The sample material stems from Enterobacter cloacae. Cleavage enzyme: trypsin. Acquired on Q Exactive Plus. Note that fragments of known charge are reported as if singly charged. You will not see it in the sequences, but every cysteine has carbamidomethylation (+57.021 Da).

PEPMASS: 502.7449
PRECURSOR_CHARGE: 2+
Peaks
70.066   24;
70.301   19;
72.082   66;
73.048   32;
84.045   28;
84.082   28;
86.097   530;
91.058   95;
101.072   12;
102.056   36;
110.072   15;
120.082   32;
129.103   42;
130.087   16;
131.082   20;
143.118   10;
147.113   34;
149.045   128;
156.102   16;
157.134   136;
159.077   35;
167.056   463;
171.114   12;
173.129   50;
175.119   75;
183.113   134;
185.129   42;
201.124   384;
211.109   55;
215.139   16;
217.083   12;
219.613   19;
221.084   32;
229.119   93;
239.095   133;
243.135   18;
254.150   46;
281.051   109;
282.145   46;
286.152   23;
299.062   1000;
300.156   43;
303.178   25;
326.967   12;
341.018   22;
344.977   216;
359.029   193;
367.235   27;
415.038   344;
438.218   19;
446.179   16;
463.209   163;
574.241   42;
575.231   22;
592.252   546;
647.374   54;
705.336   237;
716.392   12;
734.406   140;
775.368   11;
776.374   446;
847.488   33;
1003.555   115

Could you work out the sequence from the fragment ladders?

Converting the precursor at m/z 502.7449 (2+) to neutral mass gives 1003.475 Da.

y ladder as read from the C-terminus, with water plus a proton (19.018) as the base:
y1 175.119: +156.101 = R
y2 303.178: +128.059 = Q
y3 463.209: +160.031 = C(+57.02)
y4 592.252: +129.043 = E
y5 705.336: +113.084 = L/I
y6 776.374: +71.038 = A
Difference between MH+ and the last y ion: 228.11 = possibly D + L/I, or E + V, or M + P (order not shown)

The b series goes from the N-terminus, and its starting value is a proton (1.007):
b2 229.119: +228.112 = possibly D + L/I, or E + V, or M + P (order not shown)
b3 300.156: +71.037 = A

Result: (228.112 Da)ALECQR, incomplete where a mass is shown. L = Leu or Ile.

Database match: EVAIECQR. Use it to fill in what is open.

The gap of 228.112 is EV, calculated 228.111.
Whole peptide: calculated 1003.476 Da, measured 1003.475.

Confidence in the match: confident, 99%
Explained peaks: 72.08 = V immonium | 84.05 = E-H2O immonium | 86.10 = L/I immonium | 101.07 = Q immonium | 102.06 = a1 | 143.12 = int(VA-CO) | 157.13 = int(AI-CO) | 171.11 = int(VA) | 175.12 = y1 | 185.13 = int(AI) | 201.12 = a2 | 211.11 = b2-H2O | 215.14 = int(IE-CO) | 229.12 = b2 | 243.14 = int(IE) | 282.15 = b3-H2O | 286.15 = y2-NH3 | 300.16 = b3 | 303.18 = y2 | 446.18 = y3-NH3 | 463.21 = y3 | 574.24 = y4-H2O | 575.23 = y4-NH3 | 592.25 = y4 | 705.34 = y5 | 776.37 = y6